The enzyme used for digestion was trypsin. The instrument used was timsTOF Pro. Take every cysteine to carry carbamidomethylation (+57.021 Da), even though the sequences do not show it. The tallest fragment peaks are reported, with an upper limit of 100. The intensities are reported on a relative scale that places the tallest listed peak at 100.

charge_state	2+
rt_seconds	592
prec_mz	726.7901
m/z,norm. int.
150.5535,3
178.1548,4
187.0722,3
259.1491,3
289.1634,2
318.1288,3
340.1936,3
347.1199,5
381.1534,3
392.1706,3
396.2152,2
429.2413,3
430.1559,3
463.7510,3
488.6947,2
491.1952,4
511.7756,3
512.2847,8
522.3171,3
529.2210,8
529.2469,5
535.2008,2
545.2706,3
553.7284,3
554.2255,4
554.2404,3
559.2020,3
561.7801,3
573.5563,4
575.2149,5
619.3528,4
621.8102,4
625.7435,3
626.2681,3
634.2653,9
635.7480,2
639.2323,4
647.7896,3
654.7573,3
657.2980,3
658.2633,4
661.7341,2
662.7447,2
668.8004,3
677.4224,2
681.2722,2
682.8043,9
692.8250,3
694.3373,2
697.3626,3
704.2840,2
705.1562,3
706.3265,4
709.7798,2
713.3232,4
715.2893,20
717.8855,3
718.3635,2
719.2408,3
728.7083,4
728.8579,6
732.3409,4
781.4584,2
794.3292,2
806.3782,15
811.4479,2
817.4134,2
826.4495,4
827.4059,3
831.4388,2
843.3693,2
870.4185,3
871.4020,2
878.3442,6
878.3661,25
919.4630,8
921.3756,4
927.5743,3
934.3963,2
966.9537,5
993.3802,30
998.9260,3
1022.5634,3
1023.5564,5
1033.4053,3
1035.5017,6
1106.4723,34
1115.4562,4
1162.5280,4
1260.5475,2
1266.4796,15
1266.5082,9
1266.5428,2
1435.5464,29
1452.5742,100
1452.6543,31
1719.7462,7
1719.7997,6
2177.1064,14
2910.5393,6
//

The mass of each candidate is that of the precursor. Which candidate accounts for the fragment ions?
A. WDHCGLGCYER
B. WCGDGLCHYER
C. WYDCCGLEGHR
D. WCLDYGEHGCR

D, peptide WCLDYGEHGCR. Matched b and y ions per candidate: 2 for A, 5 for B, 1 for C and 10 for D.

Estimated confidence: very high
Explained peaks: 392.1706 -> y3, 529.2210 -> y4, 658.2633 -> y5, 715.2893 -> y6, 878.3661 -> y7, 993.3802 -> y8, 1106.4723 -> y9, 553.7284 -> y9++, 1266.5082 -> y10, 347.1199 -> b2, 318.1288 -> y2-NH3, 1452.5742 -> prec, 381.1534 -> GEHG internal